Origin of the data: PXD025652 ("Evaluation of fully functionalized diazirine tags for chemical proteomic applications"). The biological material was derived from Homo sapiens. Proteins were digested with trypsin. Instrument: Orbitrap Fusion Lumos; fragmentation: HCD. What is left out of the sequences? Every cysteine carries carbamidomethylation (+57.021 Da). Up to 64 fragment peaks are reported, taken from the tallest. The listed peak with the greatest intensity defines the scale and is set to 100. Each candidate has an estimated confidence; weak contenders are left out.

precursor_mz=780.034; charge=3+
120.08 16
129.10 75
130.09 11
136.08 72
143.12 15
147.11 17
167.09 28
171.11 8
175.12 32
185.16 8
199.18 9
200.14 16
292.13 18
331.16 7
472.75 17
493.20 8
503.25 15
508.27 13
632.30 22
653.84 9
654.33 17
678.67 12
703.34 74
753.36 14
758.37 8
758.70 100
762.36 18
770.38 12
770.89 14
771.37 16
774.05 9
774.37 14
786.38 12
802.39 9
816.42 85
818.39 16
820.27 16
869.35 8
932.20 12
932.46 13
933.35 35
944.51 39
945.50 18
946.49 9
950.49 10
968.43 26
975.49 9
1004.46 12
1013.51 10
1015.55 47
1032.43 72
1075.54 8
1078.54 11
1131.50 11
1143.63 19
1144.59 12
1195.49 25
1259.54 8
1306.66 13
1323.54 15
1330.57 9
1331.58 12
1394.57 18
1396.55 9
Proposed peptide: [+42.0106]-M[+15.9949]DDREDLVYQAKLAEQAER (0.99)
Matched intensity: 63% | Cleavages seen: 11 of 18 | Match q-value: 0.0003 | From protein: 14-3-3 protein epsilon (YWHAE, P62258) | Organism: Homo sapiens
Marked peaks:
imm(Y)	136.08
y1	175.12
internal AK	200.14
internal YQ	292.13
y8(2+)	472.75
y4	503.25
y9(2+)	508.27
y5	632.30
y11(2+)	653.84
y6	703.34
precursor-64(3+)	758.70
precursor-18(3+)	774.05
precursor-17(3+)	774.37
y7	816.42
b13(2+)	818.39
b6	820.27
b7	933.35
y8	944.51
b8-64	968.43
y9	1015.55
b8	1032.43
b9-64	1131.50
y10	1143.63
b9	1195.49
b10-64	1259.54
y11	1306.66
b10	1323.54
b11	1394.57